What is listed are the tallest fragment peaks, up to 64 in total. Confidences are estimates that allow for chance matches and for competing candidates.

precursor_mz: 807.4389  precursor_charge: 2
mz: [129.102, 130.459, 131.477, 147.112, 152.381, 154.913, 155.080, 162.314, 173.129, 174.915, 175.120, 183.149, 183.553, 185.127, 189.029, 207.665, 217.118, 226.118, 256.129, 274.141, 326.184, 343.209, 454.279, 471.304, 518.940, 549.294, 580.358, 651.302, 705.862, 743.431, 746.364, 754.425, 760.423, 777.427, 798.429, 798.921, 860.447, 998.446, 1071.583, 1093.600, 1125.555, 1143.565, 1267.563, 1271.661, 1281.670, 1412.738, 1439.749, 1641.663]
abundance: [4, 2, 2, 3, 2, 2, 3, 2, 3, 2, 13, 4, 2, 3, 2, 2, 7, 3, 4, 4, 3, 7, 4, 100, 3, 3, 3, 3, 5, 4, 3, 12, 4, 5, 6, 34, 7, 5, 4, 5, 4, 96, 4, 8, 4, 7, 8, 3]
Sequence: LAMGMSLRPADKPAR (confidence 0.90)
Modifications: none
Elemental formula: C68H120N22O19S2
Calculated mass: 1612.8542 Da
Error: +5.6 ppm
Matched intensity: 73%
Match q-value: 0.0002
Organism: Anaerostipes caccae
Neutral mass: 1612.863 Da
Residues the ladder does not order: L1-A2, M3-R8, P9-D11, P13-A14
Identified fragments: y1 = 175.12 | b2 = 185.13 | y3-NH3 = 326.18 | y3 = 343.21 | y4-NH3 = 454.28 | y4 = 471.30 | y7 = 754.43 | prec-H2O^2 = 798.43 | prec-NH3^2 = 798.92 | b8 = 860.45 | b11-H2O = 1125.56 | b11 = 1143.57 | b12 = 1271.66 | y12-NH3 = 1281.67 | b14 = 1439.75

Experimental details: Species in the dataset: Anaerostipes caccae and Pseudoramibacter alactolyticus. Conditions of this sample: material: cells; time: mid-exponential phase. The enzyme used for digestion was trypsin. Measured on Q Exactive (HCD).